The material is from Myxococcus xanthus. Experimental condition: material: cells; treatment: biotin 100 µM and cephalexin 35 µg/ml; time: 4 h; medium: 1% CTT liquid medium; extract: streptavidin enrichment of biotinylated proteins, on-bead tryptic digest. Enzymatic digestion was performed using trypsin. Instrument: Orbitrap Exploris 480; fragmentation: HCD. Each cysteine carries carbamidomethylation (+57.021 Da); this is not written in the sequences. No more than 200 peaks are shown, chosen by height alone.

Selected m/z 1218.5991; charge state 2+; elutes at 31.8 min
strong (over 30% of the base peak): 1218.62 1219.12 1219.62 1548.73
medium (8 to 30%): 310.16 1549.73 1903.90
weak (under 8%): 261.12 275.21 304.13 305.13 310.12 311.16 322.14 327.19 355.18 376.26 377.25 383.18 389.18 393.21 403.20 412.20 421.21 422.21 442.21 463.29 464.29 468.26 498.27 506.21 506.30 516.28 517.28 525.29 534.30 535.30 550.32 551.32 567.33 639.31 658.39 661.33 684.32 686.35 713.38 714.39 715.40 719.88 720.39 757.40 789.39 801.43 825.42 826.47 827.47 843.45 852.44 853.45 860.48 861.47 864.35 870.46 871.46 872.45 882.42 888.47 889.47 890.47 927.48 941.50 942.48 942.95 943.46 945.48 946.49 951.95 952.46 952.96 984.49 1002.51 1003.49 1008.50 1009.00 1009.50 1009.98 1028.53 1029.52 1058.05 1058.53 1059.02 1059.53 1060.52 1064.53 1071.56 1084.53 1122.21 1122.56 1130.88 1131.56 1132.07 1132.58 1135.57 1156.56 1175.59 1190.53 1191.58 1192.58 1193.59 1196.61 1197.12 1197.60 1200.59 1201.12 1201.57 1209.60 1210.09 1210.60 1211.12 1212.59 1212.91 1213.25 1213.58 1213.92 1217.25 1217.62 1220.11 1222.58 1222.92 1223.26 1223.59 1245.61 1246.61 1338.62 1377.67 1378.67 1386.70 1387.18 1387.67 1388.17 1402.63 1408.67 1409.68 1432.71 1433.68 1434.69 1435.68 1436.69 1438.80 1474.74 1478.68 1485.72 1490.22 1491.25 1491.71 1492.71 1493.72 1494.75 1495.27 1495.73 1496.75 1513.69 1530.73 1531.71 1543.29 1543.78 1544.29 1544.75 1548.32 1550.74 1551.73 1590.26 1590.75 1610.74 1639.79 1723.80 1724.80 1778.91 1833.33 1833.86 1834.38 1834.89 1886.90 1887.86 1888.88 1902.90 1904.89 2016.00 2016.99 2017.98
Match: SSFVLK[Biotin]GGGWYSDLYSSTKK
Assignment confidence: probable, 90%
Molecular formula: C112H166N26O33S; Calculated monoisotopic mass: 2435.1831 Da; Mass error: +0.2 ppm; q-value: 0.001; Protein's organism: Myxococcus xanthus; Neutral mass: 2435.184 Da
Peak annotations: 1548.73 (y14), 1549.73 (y14 isotope), 1903.90 (y15 isotope), 1009.00 (y16^2 isotope), 952.46 (y15^2 isotope), 1550.74 (y14 2nd isotope), 888.47 (b6), 1902.90 (y15), 1008.50 (y16^2), 421.21 (b4), 550.32 (y5), 951.95 (y15^2), 1210.09 (parent-NH3^2), 1491.71 (y13), 1191.58 (y10), 304.13 (b3-H2O), 1210.60 (parent-NH3^2 isotope), 1028.53 (y9), 1492.71 (y13 isotope), 322.14 (b3), 2016.99 (y16 isotope), 826.47 (y7), 2016.00 (y16), 713.38 (y6), 1434.69 (y12), 1009.50 (y16^2 2nd isotope), 534.30 (b5), 870.46 (b6-H2O), 1132.07 (y18^2 isotope), 889.47 (b6 isotope), 1209.60 (parent-H2O^2), 1435.68 (y12 isotope), 1192.58 (y10 isotope), 952.96 (y15^2 2nd isotope), 463.29 (y4), 1029.52 (y9 isotope), 1058.05 (y17^2), 468.26 (internal LK[Biotin]), 714.39 (y6 isotope), 1493.72 (y13 2nd isotope), 2017.98 (y16 2nd isotope), 1377.67 (y11), 275.21 (y2), 1131.56 (y18^2), 827.47 (y7 isotope), 1132.58 (y18^2 2nd isotope), 1378.67 (y11 isotope), 945.48 (b7), 393.21 (a4), 376.26 (y3), 1002.51 (b8), 551.32 (y5 isotope), 1245.61 (b10), 871.46 (b6-H2O isotope), 941.50 (y8), 422.21 (b4 isotope), 1530.73 (y14-H2O), 506.30 (a5), 1408.67 (b11), 860.48 (a6), 946.49 (b7 isotope), 516.28 (b5-H2O), 1610.74 (b13), 1531.71 (y14-NH3), 927.48 (b7-H2O), 567.33 (internal VLK[Biotin]), 1409.68 (b11 isotope), 984.49 (b8-H2O), 1217.62 (a10), 1724.80 (b14 isotope), 305.13 (b3-H2O isotope), 1886.90 (b15), 1246.61 (b10 isotope), 412.20 (internal K[Biotin]G), 1551.73 (y14 3rd isotope), 464.29 (y4 isotope), 1723.80 (b14), 943.46 (y15-H2O^2 isotope), 535.30 (b5 isotope), 517.28 (b5-H2O isotope), 1122.56 (y18-H2O^2), 1193.59 (y10 2nd isotope), 1478.68 (b12-NH3), 403.20 (b4-H2O), 890.47 (b6 2nd isotope), 861.47 (a6 isotope), 1436.69 (y12 2nd isotope), 942.95 (y15-H2O^2), 525.29 (internal LK[Biotin]G), 715.40 (y6 2nd isotope)